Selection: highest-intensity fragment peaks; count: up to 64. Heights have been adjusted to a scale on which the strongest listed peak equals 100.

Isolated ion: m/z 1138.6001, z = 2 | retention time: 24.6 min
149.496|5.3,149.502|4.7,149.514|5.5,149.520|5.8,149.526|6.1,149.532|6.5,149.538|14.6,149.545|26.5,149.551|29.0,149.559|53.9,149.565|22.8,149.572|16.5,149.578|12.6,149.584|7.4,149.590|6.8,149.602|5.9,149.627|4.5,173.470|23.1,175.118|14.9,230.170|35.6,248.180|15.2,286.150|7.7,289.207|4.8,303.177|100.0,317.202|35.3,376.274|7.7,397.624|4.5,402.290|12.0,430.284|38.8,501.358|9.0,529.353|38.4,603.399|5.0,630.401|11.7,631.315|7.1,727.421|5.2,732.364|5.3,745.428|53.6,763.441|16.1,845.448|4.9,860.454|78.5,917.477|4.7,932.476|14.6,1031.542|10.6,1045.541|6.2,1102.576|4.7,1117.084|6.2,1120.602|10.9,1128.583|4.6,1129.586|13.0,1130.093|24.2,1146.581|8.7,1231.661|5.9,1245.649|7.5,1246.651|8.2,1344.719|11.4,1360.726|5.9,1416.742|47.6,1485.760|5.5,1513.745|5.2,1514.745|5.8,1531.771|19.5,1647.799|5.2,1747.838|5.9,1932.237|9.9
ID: [TMT6plex]-SLVTDN[Deamidated]GQTVVSLTNVDQR, almost certain, 99%
PTMs: a TMT 6/10/11-plex tag on the N-terminus and deamidation on N6 | Chemical formula: C92[13C]4H163N26[15N]O36 | Matched intensity: 65% | Bonds covered: 16 of 18 | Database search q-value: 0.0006 | From protein: Uncharacterized protein (CTHT_0010920, G0S0R0) | Precursor neutral mass: 2275.186 Da
Ion assignments:
mz,ion
175.12,y_1
230.17,cleaved tag
286.15,y_2-NH3
289.21,a_1
303.18,y_2
317.20,b_1
402.29,a_2
430.28,b_2
501.36,a_3
529.35,b_3
630.40,b_4
631.32,y_5
727.42,b_5-H2O
732.36,y_6
745.43,b_5
845.45,y_7
860.45,b_6
917.48,b_7
932.48,y_8
1031.54,y_9
1045.54,b_8
1129.59,parent-H2O 2+
1130.09,parent-NH3 2+
1146.58,b_9
1231.66,y_11
1245.65,b_10
1246.65,b_10 isotope
1344.72,b_11
1416.74,y_13
1513.75,y_14-H2O
1514.75,y_14-NH3
1531.77,y_14
1747.84,y_16

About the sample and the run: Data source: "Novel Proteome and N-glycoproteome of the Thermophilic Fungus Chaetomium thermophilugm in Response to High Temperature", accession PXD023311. Biological source: Thermochaetoides thermophila. Experimental condition: strain: CGMCC 3.17990; material: mycelium; medium: CCM medium; time: 3 days growth; temperature: 30, 50 and 55 °C mixed in one TMT set; fraction: 15. Protein cleavage by trypsin. How were the spectra acquired? On Q Exactive Plus, using HCD.